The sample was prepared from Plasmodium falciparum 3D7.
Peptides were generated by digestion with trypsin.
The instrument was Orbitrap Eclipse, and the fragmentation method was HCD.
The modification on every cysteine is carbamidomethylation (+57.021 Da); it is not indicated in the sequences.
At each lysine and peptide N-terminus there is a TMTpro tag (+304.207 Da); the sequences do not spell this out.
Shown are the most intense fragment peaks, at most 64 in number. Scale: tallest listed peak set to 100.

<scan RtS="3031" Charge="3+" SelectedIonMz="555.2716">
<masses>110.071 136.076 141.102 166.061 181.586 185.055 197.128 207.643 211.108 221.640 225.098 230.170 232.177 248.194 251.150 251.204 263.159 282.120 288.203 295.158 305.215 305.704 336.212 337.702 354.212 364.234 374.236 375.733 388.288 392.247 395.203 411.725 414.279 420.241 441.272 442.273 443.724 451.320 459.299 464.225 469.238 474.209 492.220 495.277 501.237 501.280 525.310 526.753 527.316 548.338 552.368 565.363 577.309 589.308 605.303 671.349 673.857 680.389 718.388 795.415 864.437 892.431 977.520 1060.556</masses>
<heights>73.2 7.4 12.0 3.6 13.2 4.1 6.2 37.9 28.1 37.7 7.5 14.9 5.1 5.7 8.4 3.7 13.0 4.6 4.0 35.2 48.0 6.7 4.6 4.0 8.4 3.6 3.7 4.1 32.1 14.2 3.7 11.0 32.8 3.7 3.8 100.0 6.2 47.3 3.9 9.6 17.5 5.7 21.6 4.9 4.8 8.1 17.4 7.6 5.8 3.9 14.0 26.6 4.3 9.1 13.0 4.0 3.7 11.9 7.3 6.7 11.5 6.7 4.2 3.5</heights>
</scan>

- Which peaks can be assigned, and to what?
  y1 +K	451.320
y2 +N	565.363
y3 +D	680.389
y4 +D	795.415
b1 +H	442.273
b1^2+	221.640
b2 +M[+15.9949]	589.308
b2^2+	295.158
y2-NH3	548.338
y5-H3PO4	864.437
y6-H3PO4	977.520
b2-CH4SO	525.310
b5-H3PO4^2+	443.724
b6-H3PO4^2+	501.237
a1	414.279
Imm-H	110.071
cleaved tag	305.215

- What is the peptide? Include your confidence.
    HM[+15.9949]LS[+79.9663]DDNK (99%)

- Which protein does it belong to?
  Uncharacterized protein (PF3D7_1457900, Q8IKQ1), residues 3261 to 3268.

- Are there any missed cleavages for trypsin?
  There are none.

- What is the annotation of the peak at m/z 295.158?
  The signal at m/z 295.158 is annotated b2^2+: the first 2 residues (HM), charge 2+.